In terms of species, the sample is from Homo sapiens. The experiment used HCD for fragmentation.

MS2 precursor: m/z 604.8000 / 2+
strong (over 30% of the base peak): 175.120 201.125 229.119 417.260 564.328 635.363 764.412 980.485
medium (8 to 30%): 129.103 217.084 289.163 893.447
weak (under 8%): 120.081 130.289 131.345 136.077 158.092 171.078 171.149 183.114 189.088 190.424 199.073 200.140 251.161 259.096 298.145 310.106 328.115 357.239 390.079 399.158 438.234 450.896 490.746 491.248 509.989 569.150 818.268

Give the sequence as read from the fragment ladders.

Precursor at m/z 604.8000 and 2+, hence neutral mass 1207.585 Da.

y ions read from the C-terminal end; the starting point is water plus a proton (19.018):
y1 175.120: +156.102 = R
y2 289.163: +114.043 = N
y3 417.260: +128.097 = K
y4 564.328: +147.068 = F
y5 635.363: +71.035 = A
y6 764.412: +129.049 = E
y7 893.447: +129.035 = E
y8 980.485: +87.038 = S
The whole peptide (MH+) lies 228.11 above the last y ion, matching a gap (could be D + L/I, or E + V, or M + P, in either order)

Sequence with mass gaps: {228.11}SEEAFKNR.

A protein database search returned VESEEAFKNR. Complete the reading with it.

228.11 Da is VE, whose residues add up to 228.111.
Calculated mass 1207.583 Da; observed 1207.585 Da.

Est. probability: 99%
Fragment matches:
  980.485 y8
  201.125 a2
  764.412 y6
  635.363 y5
  564.328 y4
  229.119 b2
  417.260 y3
  175.120 y1
  217.084 internal ES
  289.163 y2
  893.447 y7
  491.248 y8++ 13C
  199.073 internal ES-H2O
  189.088 internal ES-CO
  490.746 y8++
  259.096 internal EE
  298.145 b3-H2O
  120.081 imm. F
  158.092 y1-NH3